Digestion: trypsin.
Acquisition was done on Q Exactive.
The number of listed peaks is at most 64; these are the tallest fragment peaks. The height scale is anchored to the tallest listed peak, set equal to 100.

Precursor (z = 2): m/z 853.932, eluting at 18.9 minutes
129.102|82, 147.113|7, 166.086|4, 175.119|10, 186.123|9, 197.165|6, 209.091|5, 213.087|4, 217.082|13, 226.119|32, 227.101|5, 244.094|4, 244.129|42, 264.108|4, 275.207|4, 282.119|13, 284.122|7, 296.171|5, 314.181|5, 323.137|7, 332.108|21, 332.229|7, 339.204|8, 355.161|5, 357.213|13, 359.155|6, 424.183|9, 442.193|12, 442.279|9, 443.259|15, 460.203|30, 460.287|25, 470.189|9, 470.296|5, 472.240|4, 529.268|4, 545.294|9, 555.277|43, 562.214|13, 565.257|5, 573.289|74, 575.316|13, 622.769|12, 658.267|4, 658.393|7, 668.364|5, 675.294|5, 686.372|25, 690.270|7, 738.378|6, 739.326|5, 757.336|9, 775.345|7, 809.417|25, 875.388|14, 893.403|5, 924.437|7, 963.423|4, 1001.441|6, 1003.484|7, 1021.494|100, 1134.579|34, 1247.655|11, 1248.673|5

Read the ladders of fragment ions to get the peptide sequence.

The precursor at m/z 853.932, charge 2+, has a neutral mass of 1705.849 Da.

y ladder (C-terminus first), start = water + proton (19.018):
y1 147.113: +128.095 = K
y2 275.207: +128.094 = K
y3 332.229: +57.022 = G
y4 460.287: +128.058 = Q
y5 575.316: +115.029 = D
y6 738.378: +163.062 = Y
y7 809.417: +71.039 = A
y8 924.437: +115.020 = D
y9 1021.494: +97.057 = P
y10 1134.579: +113.085 = L/I
y11 1247.655: +113.076 = L/I
Gap between the last y ion and the whole peptide (MH+): 459.20 = an unassigned stretch

b ions in order from the N-terminus, measured from a proton (1.007):
b2 217.082: +216.075 = a gap consistent with C + L/I, or D + T, or E + S
b3 332.108: +115.026 = D
b4 460.203: +128.095 = K
b5 573.289: +113.086 = L/I
b6 686.372: +113.083 = L/I

Result: <gap 216.075>DKLLPDAYDQGKK, incomplete where a mass is shown. Mass does not tell L from I, so L stands for either.

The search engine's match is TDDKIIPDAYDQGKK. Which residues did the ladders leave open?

- TD: calculated 216.075, observed 216.075
Calculated mass 1705.852 Da; observed 1705.849 Da.

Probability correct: 99%
Marked peaks:
mz,ion
1021.49,y9
129.10,y1-H2O
573.29,b5
555.28,b5-H2O
244.13,internal-DK
1134.58,y10
460.20,b4
809.42,y7
460.29,y4
686.37,b6
332.11,b3
443.26,y4-NH3
562.21,internal-PDAYD
575.32,y5
357.21,internal-DKI
217.08,b2
442.19,b4-H2O
1247.66,y11
442.28,y4-H2O
545.29,a5
186.12,internal-GK
284.12,internal-PDA
1003.48,y9-H2O
147.11,y1
924.44,y8
332.23,y3
690.27,internal-PDAYDQ
738.38,y6
359.16,internal-DDK
470.30,internal-DKII
668.36,b6-H2O
314.18,internal-QGK
244.09,internal-DQ
472.24,internal-DDKI
275.21,y2
213.09,internal-PD